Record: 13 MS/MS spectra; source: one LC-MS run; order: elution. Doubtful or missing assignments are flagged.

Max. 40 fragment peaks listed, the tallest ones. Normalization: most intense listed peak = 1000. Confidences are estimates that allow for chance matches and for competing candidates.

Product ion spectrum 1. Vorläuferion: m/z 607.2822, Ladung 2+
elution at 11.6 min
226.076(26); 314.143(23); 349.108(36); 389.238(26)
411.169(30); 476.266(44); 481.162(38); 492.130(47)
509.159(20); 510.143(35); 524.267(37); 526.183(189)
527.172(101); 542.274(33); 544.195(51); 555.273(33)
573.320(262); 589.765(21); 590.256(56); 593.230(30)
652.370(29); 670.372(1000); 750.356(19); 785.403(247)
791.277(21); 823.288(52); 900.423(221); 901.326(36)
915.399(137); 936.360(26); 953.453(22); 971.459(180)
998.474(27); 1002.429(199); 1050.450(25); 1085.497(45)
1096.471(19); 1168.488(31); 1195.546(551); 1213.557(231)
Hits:
  QNADDPPSELK - very strong
Elemental formula: C50H80N14O21
Fragment matches: {"389.238": "y3", "476.266": "y4", "573.320": "y5", "670.372": "y6", "785.403": "y7", "900.423": "y8", "971.459": "y9", "1085.497": "y10", "314.143": "b3", "544.195": "b5", "953.453": "y9-H2O", "526.183": "b5-H2O", "527.172": "b5-NH3", "936.360": "b9-H2O", "1213.557": "parent", "524.267": "internal-PPSEL"}

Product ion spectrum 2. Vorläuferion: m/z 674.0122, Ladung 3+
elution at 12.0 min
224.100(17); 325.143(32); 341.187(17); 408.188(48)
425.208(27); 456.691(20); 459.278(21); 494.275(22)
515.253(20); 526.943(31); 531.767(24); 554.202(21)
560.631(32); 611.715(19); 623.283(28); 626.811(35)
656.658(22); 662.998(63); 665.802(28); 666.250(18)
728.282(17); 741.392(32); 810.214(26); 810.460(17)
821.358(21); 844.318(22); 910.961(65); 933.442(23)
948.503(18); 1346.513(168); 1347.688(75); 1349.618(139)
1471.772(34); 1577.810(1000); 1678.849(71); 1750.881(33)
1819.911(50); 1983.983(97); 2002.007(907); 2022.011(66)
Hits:
  QAAATPPVSQQMKPNQPAR - weak
Fragment matches: {"810.460": "y7", "1577.810": "y14", "1678.849": "y15", "910.961": "y17++", "425.208": "b5-H2O"}

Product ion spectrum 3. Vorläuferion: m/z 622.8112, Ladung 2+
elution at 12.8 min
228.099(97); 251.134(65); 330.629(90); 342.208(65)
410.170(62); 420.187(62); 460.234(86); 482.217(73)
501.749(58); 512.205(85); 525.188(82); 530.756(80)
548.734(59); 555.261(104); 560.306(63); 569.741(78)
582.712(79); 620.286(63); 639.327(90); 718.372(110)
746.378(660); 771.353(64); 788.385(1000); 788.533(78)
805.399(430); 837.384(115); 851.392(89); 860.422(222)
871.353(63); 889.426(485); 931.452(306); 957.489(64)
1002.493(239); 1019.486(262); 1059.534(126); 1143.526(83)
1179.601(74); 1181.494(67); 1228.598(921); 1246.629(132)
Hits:
  LEAANPGYNAPK - strong
Elemental formula: C55H85N15O18
Fragment matches: {"746.378": "y7", "860.422": "y8", "931.452": "y9", "1002.493": "y10", "501.749": "y10++", "482.217": "b5-NH3"}

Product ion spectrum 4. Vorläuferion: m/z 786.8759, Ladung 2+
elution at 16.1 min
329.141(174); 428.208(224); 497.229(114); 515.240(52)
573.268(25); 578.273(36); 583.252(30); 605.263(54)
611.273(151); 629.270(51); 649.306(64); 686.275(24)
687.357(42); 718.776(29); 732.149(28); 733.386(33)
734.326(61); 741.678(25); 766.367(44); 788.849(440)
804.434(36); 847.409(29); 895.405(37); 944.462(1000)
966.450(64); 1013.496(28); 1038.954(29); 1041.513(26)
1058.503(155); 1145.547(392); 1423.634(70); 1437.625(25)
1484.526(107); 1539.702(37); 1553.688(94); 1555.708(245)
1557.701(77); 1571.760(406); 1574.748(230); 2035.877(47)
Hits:
  (ac)-SAGAVSNPPTAASGESK - strong
Elemental formula: C64H105N19O27
Fragment matches: {"578.273": "y6", "649.306": "y7", "847.409": "y9", "944.462": "y10", "1058.503": "y11", "1145.547": "y12", "573.268": "y12++", "329.141": "b4", "428.208": "b5", "515.240": "b6", "629.270": "b7", "497.229": "b6-H2O", "611.273": "b7-H2O"}

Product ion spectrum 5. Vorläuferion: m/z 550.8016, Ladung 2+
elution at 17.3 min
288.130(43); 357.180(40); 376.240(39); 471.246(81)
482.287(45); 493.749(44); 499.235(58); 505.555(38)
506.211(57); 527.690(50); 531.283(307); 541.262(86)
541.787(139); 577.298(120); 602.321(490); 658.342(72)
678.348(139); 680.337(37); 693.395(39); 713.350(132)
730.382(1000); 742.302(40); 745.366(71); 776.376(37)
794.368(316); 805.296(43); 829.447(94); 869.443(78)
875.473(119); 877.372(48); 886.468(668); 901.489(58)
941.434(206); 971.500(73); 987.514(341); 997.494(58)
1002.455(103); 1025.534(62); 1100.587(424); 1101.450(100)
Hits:
  LTGVQAGDLAR - very strong
Elemental formula: C46H81N15O16
Fragment matches: {"531.283": "y5", "602.321": "y6", "730.382": "y7", "829.447": "y8", "886.468": "y9", "987.514": "y10", "713.350": "y7-NH3", "357.180": "y7-NH3++", "869.443": "y9-NH3"}

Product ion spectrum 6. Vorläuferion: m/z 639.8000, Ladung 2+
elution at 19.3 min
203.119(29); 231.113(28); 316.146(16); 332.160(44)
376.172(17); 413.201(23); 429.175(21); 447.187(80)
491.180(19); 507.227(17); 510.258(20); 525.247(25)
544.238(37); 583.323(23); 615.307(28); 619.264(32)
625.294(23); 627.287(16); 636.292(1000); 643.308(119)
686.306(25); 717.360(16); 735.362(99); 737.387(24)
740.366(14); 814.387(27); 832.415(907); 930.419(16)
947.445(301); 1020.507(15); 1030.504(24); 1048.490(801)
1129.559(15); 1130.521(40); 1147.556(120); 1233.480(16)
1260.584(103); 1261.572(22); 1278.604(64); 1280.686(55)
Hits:
  MVTDPVPYNDK - very strong
Elemental formula: C56H87N13O19S
Fragment matches: {"636.292": "y5", "735.362": "y6", "832.415": "y7", "947.445": "y8", "1048.490": "y9", "1147.556": "y10", "231.113": "b2", "332.160": "b3", "447.187": "b4", "544.238": "b5", "643.308": "b6", "740.366": "b7", "619.264": "y5-NH3", "717.360": "y6-H2O", "930.419": "y8-NH3", "1129.559": "y10-H2O", "1130.521": "y10-NH3", "429.175": "b4-H2O", "625.294": "b6-H2O", "203.119": "a2", "316.146": "internal-VTD", "413.201": "internal-VTDP", "686.306": "internal-PVPYND"}

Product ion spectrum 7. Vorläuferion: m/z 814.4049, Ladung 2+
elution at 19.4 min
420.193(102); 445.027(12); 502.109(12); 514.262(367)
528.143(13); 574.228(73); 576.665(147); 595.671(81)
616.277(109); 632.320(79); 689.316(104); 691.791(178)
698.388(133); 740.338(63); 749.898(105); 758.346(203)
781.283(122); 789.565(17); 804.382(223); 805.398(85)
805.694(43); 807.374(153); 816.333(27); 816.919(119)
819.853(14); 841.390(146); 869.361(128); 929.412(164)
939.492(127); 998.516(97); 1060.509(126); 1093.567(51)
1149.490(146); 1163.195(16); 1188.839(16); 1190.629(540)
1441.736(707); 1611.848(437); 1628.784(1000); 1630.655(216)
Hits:
  EGPPGPPGSPGALGPQGR - strong
Elemental formula: C70H110N22O23
Fragment matches: {"514.262": "y5", "698.388": "y7", "939.492": "y10", "1093.567": "y12", "1190.629": "y13", "1441.736": "y16", "749.898": "y17++", "689.316": "b8", "420.193": "b5-H2O", "758.346": "b9-H2O", "805.398": "parent-H2O++"}

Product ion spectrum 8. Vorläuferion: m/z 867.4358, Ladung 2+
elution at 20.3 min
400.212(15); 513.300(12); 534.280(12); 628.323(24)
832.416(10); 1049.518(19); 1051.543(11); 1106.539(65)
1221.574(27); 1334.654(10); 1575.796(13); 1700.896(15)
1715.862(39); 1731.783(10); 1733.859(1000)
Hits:
  ASQLLDGPSPSFSGDKK - strong
Elemental formula: C75H120N20O27
Fragment matches: {"534.280": "y5", "1049.518": "y10", "1106.539": "y11", "1221.574": "y12", "1334.654": "y13", "1575.796": "y15", "400.212": "b4", "513.300": "b5", "628.323": "b6", "1733.859": "parent"}

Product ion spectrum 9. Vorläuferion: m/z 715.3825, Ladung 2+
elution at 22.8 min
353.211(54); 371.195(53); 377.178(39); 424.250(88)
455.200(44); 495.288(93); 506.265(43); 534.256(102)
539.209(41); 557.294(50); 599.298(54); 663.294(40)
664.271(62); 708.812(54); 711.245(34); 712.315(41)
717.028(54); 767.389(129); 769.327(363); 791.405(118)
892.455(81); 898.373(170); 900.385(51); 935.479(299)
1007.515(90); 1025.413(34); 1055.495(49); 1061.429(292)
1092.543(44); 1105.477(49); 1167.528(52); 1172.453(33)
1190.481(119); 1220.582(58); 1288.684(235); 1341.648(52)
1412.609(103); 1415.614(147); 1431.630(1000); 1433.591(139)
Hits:
  AAPALAPAPPPVDDK - weak
Fragment matches: {"767.389": "y7", "935.479": "y9", "424.250": "b5", "495.288": "b6"}
Apparently also in the isolation window: AGLEYEGEFDSSK (2+), giving b4 371.195, b5 534.256, b6 663.294, y6 712.315, y8 898.373, y10 1190.481

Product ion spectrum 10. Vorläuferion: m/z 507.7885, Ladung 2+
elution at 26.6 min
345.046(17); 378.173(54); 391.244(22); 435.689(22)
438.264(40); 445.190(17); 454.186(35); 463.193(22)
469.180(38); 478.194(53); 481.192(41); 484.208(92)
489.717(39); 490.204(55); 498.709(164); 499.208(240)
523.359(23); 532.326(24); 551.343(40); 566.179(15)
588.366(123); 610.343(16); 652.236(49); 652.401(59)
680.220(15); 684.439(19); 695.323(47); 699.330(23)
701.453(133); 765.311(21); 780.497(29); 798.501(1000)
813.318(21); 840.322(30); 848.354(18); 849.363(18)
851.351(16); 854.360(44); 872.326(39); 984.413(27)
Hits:
  SEPLNLLTK - strong
Elemental formula: C45H79N11O15
Fragment matches: {"588.366": "y5", "701.453": "y6", "798.501": "y7", "684.439": "y6-NH3", "780.497": "y7-H2O", "391.244": "y7-NH3++", "652.401": "internal-PLNLLT"}

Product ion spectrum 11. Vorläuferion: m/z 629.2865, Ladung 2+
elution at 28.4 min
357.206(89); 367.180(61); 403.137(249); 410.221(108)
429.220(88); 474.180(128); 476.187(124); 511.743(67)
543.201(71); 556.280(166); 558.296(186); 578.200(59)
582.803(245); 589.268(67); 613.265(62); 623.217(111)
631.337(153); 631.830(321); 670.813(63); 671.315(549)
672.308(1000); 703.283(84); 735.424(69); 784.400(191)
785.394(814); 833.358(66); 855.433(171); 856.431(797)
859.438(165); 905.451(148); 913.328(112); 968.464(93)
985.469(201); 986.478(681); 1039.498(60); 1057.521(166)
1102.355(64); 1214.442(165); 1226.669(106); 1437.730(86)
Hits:
  DSAEAIDFYAR - strong
Elemental formula: C55H80N14O20
Fragment matches: {"556.280": "y4", "671.315": "y5", "784.400": "y6", "855.433": "y7", "474.180": "b5"}

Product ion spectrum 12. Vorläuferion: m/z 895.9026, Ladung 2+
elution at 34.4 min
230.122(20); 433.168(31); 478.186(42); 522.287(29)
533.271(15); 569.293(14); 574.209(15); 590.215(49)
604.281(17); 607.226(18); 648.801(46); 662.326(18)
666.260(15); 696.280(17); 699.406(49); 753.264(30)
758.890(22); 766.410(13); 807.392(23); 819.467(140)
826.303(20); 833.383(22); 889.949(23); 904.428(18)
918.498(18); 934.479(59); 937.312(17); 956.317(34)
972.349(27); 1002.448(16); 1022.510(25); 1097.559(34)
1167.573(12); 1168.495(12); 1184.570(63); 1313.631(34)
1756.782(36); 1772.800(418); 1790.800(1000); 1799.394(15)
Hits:
  QEGYEYSDPVTDFIK - strong
Elemental formula: C81H115N17O29
Fragment matches: {"522.287": "y4", "819.467": "y7", "934.479": "y8", "1184.570": "y10", "1313.631": "y11", "478.186": "b4", "607.226": "b5", "972.349": "b8", "1168.495": "b10", "1167.573": "y10-NH3", "648.801": "y11-NH3++", "590.215": "b5-NH3", "753.264": "b6-NH3", "1790.800": "parent"}

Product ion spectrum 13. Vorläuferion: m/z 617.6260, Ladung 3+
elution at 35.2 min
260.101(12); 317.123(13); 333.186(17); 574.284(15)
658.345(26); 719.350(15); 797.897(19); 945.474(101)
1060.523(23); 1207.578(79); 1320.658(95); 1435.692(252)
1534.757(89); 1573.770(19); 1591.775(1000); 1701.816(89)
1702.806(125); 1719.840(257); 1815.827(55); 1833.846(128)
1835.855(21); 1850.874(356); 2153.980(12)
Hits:
  MQGVDIFDMRPLDASR - very strong
Elemental formula: C78H127N23O25S2
Fragment matches: {"333.186": "y3", "658.345": "y6", "945.474": "y8", "1060.523": "y9", "1207.578": "y10", "1320.658": "y11", "1435.692": "y12", "1534.757": "y13", "1591.775": "y14", "1719.840": "y15", "260.101": "b2", "317.123": "b3", "1573.770": "y14-H2O", "1701.816": "y15-H2O", "1702.806": "y15-NH3", "1850.874": "parent"}

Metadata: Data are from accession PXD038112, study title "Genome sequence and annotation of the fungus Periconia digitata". Taxon: Periconia digitata. Experimental condition: strain: Y3 (CNCM I-4278); material: mycelium. The protein sample was treated with trypsin for digestion. Measurements were performed with timsTOF Pro as the instrument.